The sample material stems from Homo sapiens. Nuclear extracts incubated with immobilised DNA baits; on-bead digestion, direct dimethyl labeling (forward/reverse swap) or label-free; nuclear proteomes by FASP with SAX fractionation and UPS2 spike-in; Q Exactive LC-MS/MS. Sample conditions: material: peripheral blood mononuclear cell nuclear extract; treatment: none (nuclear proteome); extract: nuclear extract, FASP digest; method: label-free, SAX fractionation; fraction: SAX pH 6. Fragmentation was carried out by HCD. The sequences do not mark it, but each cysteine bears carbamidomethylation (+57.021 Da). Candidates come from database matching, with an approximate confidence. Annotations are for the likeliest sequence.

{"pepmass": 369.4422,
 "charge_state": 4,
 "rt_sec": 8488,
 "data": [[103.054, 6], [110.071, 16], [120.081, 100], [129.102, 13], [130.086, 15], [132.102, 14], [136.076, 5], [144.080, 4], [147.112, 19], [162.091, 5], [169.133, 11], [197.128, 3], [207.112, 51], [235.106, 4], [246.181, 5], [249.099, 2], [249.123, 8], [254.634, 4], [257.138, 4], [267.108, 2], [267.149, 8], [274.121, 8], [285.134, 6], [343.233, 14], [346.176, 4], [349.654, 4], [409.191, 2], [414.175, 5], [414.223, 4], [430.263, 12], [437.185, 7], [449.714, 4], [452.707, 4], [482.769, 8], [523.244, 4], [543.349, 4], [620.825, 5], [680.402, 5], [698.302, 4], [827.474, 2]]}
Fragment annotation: y1 147.112 | y2 246.181 | y3 343.233 | y4 430.263 | y5 543.349 | y6 680.402 | y7 827.474 | y8^2 482.769 | y10^2 620.825 | y10^3 414.223 | b2 235.106 | b8^2 523.244 | y1-H2O 129.102 | y1-NH3 130.086 | a2 207.112 | int(PV-CO) 169.133 | int(PV) 197.128 | int(EH-H2O) 249.099 | int(HF-CO) 257.138 | int(EH) 267.108 | int(HF) 285.134 | int(FEH) 414.175 | immonium H 110.071 | immonium F 120.081
Likeliest peptide: SFFEHFHISPVK (firm)
Theoretical neutral mass: 1473.7405 Da
Error: -0.5 ppm
Share of listed intensity explained: 78%
Bond coverage: 9 of 11
Neutral mass: 1473.740 Da
Residues whose order the peaks leave open: S1-F2, F3-E4